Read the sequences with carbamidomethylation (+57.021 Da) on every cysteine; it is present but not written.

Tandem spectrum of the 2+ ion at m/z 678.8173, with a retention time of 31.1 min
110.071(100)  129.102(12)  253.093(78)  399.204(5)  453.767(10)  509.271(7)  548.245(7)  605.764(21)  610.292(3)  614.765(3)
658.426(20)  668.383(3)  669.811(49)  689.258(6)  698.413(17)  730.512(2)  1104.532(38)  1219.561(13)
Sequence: HDGTYDRIHDK
Conf.: almost certain, 99%
Elemental formula: C57H85N19O20; Monoisotopic mass: 1355.6218 Da; Precursor error: -1.3 ppm; Bond coverage: 6 of 10; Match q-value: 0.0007; Protein: Amino acid ABC transporter, periplasmic amino acid-binding protein (PP_5024, Q88D05); Species: Pseudomonas putida; Order not shown by the fragments: G3-D6, R7-I8
Peak annotations: imm(H) (110.071), y1-H2O (129.102), b2 (253.093), y3 (399.204), b9^2 (548.245), b10^2 (605.764), y10^2 (610.292), y5 (668.383), parent-H2O^2 (669.811), b6 (689.258), y9 (1104.532), y10 (1219.561)

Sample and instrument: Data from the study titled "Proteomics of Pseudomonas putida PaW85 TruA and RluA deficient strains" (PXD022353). Derived from Pseudomonas putida KT2440. Experimental condition: strain: PaW85 (KT2440 isogenic); material: whole cells; genotype: rluA deletion; medium: M9 glucose + casamino acids; time: mid-log phase. Protein cleavage by trypsin. The mass spectrometer used for acquisition was LTQ Orbitrap XL.